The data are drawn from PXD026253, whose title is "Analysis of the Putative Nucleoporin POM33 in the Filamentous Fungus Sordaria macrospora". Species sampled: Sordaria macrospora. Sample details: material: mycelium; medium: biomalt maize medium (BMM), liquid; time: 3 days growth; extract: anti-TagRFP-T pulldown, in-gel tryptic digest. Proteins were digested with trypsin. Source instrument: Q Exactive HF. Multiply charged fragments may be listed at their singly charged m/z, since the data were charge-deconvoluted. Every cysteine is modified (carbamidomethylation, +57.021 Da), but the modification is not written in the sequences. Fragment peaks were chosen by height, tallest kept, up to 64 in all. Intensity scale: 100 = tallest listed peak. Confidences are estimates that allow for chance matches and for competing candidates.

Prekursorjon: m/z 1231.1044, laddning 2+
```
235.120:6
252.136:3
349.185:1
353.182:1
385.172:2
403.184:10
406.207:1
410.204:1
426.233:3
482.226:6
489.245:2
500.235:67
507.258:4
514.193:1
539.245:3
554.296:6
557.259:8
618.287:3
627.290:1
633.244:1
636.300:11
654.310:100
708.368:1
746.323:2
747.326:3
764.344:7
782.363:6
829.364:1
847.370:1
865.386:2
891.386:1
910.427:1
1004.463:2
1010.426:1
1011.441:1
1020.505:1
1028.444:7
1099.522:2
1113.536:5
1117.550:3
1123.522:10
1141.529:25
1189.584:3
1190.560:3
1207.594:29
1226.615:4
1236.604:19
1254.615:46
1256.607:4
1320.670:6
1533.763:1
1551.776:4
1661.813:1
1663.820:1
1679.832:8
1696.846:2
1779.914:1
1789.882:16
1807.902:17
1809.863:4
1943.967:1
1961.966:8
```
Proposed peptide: HPWDDITYLLPSLQQPGPPGTE
Match probability: 99%
Formula: C113H165N27O35 | Calculated mass: 2460.1961 Da | Precursor mass error: -0.8 ppm | Share of listed intensity explained: 93% | Backbone bonds with an ion: 12 of 21 | Protein match: ATP citrate synthase (acl1, A0A8S8ZNB4) | Organism: Sordaria macrospora | Neutral mass: 2460.194 Da | Order not shown by the fragments: H1-P2, W3-I6, P11-L13, P19-E22
Fragment assignments: y4 = 403.184; y5 +P = 500.235; y6 +G = 557.259; y7 +P = 654.310; y8 +Q = 782.363; y9 +Q = 910.427; y12 +PSL = 1207.594; y13 +L = 1320.670; b2 +HP = 235.120; b6 = 764.344; b7 +T = 865.386; b8 +Y = 1028.444; b9 +L = 1141.529; b10 +L = 1254.615; b13 +PSL = 1551.776; b14 +Q = 1679.832; b15 +Q = 1807.902; b17 +PG = 1961.966; y4-H2O = 385.172; y5-H2O = 482.226; y6-H2O = 539.245; y7-H2O = 636.300; y12-H2O = 1189.584; y12-NH3 = 1190.560; b5-H2O = 633.244; b6-H2O = 746.323; b7-H2O = 847.370; b8-H2O = 1010.426; b9-H2O = 1123.522; b10-H2O = 1236.604; b13-H2O = 1533.763; b14-H2O = 1661.813; b15-H2O = 1789.882; b17-H2O = 1943.967; a9 = 1113.536; a10 = 1226.615; a15 = 1779.914; internal PGP = 252.136; internal PGPP = 349.185; internal PPGT = 353.182; internal PGPPG = 406.207; internal PSLQ = 426.233; internal PGPPGT = 507.258; internal PWDD = 514.193; internal PSLQQ = 554.296